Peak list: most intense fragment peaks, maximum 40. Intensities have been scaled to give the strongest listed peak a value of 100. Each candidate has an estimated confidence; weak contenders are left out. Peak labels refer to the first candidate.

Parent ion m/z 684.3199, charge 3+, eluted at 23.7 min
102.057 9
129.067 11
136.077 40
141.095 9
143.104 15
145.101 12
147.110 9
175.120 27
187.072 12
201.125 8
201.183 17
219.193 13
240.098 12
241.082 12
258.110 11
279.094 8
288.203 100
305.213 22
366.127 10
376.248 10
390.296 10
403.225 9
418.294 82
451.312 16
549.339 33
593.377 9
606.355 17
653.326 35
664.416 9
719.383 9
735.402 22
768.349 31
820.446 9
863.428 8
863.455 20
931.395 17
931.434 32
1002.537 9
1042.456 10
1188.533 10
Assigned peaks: y1 +R at 175.12 | y2 +I at 288.20 | y3 +D at 403.23 | y5 +SY at 653.33 | y6 +D at 768.35 | y7 +Y at 931.43 | y9 +EQ at 1188.53 | b1 +(+304.21)-I at 418.29 | b2 +M at 549.34 | b3 +G at 606.36 | b4 +E at 735.40 | b5 +Q at 863.46 | y8-NH3 at 1042.46 | a1 at 390.30 | int GE at 187.07 | int EQ-H2O at 240.10 | int EQ at 258.11 | int YDS at 366.13 | immonium Y at 136.08 | intact tag at 305.21
Proposed peptide: (+304.21)-IMGEQEQYDSYDIR
Estimated probability: 99%
Modified residues: an iTRAQ 8-plex tag on the N-terminus
Elemental formula: C81[13C]7H135N22[15N]O31S
Error: -11.8 ppm
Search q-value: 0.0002
Order not fixed by the main ion series: E6-Q7, S10-Y11

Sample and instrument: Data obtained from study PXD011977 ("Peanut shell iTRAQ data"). Organism(s): Arachis hypogaea. Experimental condition: run type: fraction series; material: shell; extract: high-pH reversed-phase peptide fraction; itraq channels: mixed treatment conditions. Protease for the digest: trypsin. Recorded on TripleTOF 5600.